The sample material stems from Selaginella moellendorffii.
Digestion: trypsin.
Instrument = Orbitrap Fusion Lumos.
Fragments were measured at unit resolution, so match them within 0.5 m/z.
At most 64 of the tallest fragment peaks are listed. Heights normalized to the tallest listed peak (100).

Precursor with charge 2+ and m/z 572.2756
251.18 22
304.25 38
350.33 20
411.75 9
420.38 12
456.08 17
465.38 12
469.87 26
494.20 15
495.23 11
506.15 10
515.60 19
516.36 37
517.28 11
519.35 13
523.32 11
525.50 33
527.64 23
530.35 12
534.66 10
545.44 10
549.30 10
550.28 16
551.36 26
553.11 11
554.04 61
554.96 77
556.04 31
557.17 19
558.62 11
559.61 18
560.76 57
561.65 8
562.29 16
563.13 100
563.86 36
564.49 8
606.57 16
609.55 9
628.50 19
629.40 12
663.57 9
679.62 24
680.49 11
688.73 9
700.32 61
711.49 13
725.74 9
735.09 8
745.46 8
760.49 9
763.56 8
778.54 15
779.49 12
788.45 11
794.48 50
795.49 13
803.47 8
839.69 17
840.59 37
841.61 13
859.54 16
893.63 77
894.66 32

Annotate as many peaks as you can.
y2 304.25, y4 516.36, y5 679.62, y6 794.48, y7 893.63, b2 251.18, b3 350.33, b4 465.38, b5 628.50, b7 840.59, prec-H2O++ 563.13, y4 iso1 517.28, y5 iso1 680.49, y6 iso1 795.49, b7 iso1 841.61, y7 iso1 894.66

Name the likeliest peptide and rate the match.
{"LHVDYPDER": "99%"}

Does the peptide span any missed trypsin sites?
It has none.

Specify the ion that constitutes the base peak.
m/z 563.13 is prec-H2O++: the whole peptide after loss of water.

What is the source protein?
CBS domain-containing protein (SELMODRAFT_149040, D8RQF3), residues 480 to 488 (not unique: other genes encoding it, 1).

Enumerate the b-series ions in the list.
b2, b3, b4, b5 and b7.